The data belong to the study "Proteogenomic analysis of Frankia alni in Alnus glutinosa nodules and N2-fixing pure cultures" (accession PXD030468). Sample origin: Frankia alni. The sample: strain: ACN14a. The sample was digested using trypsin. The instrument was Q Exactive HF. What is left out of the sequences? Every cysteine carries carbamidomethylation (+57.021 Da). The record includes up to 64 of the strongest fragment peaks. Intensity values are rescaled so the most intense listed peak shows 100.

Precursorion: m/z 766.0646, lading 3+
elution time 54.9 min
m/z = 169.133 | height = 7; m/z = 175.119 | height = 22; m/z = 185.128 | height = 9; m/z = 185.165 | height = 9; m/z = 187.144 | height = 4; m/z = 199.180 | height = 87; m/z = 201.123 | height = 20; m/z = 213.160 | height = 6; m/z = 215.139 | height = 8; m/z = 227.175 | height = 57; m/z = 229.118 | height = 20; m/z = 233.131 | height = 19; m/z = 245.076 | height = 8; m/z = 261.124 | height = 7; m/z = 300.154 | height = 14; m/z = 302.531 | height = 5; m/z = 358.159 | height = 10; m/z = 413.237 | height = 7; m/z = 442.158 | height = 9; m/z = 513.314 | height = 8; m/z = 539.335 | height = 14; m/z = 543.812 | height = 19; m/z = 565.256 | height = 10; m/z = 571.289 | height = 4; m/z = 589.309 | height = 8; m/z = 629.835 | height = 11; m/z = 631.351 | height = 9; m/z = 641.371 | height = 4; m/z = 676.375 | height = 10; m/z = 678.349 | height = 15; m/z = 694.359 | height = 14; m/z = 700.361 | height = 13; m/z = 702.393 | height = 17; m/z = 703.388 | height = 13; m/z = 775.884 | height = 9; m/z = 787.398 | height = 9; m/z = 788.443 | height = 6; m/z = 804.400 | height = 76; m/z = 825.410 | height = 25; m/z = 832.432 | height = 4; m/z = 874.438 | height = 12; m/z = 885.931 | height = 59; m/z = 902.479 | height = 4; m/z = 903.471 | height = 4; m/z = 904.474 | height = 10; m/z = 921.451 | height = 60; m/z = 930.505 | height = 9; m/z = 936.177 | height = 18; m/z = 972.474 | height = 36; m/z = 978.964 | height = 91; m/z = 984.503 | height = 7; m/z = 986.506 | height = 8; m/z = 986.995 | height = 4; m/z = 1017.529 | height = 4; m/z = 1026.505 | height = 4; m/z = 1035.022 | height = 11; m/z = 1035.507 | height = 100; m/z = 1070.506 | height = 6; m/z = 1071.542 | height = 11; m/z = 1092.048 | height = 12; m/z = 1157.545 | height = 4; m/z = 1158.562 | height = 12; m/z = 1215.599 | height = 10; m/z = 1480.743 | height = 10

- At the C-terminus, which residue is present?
  R, arginine.

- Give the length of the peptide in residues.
  Length: 22 residues.

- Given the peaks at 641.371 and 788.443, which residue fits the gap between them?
  The residue matching the gap of 147.072 is phenylalanine (F), residue mass 147.068.

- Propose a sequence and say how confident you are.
  LLLDAYGYEGDRAAFGPAVAAR
Match confidence: confident
Next best: none

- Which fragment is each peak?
  * 175.12 = y1
* 641.37 = y7
* 788.44 = y8
* 543.81 = y11 2+
* 629.84 = y13 2+
* 694.36 = y14 2+
* 775.88 = y15 2+
* 804.40 = y16 2+
* 885.93 = y17 2+
* 921.45 = y18 2+
* 978.96 = y19 2+
* 1035.51 = y20 2+
* 1092.05 = y21 2+
* 227.18 = b2
* 1026.51 = y20-H2O 2+
* 199.18 = a2
* 201.12 = int LD-CO
* 229.12 = int LD
* 300.15 = int LDA
* 413.24 = int LLDA